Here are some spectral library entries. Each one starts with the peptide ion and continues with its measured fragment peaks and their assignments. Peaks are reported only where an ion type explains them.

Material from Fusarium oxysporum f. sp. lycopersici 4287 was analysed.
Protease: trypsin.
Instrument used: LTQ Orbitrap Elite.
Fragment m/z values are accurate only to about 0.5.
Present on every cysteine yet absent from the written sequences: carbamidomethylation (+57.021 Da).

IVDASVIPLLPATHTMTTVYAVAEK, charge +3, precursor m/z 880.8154
#1 147.16/2335 y1
#2 185.15/9999 a2
#3 213.21/4749 b2
#4 276.21/2534 y2
#5 300.18/2536 a3
#6 328.15/4536 b3
#7 347.26/4029 y3
#8 446.37/2952 y4
#9 468.34/3778 b5-H2O
#10 486.31/3952 b5
#11 517.27/2488 y5
#12 567.43/2946 b6-H2O
#13 585.40/2248 b6
#14 636.92/1606 b13-H2O 2+
#15 680.30/3494 y6
#16 726.39/2108 y13 2+
#17 765.02/1969 b15 2+
#18 777.54/1847 b8-H2O
#19 779.61/1928 y7
#20 810.45/4260 y15 2+
#21 867.25/2594 y16 2+
#22 1028.92/2602 y19 2+
#23 1112.60/1880 y10
#24 1113.62/1574 y10 M+1
#25 1213.72/1960 y11
Probability correct: 98%

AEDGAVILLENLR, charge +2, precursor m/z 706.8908
#1 173.11/9689 a2
#2 175.14/2314 y1
#3 201.14/7521 b2
#4 373.14/3369 b4
#5 444.28/3778 b5
#6 644.41/3850 y5
#7 757.51/9643 y6
#8 870.67/9999 y7
#9 871.60/2705 y7 M+1
#10 969.74/5813 y8
Probability correct: 99%

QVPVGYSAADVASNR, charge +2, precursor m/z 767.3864
#1 136.10/1892 immonium Y
#2 200.19/9999 a2
#3 210.12/2793 b2-H2O
#4 228.11/2727 b2
#5 289.35/1191 y2
#6 325.37/1268 b3
#7 376.24/1074 y3
#8 407.17/1362 b4-NH3
#9 447.19/1620 y4
#10 481.44/2191 b5
#11 546.28/4484 y5
#12 654.25/5497 y13 2+
#13 731.54/1161 b7
#14 732.37/2810 y7
#15 803.61/2612 y8
#16 890.54/5703 y9
#17 891.49/2863 y9 M+1
#18 1053.56/1897 y10
#19 1054.55/1161 y10 M+1
#20 1110.64/7768 y11
#21 1111.71/4990 y11 M+1
#22 1209.74/2234 y12
#23 1289.79/1251 y13-NH3
#24 1306.80/8446 y13
#25 1307.78/6552 y13 M+1
Probability correct: 99%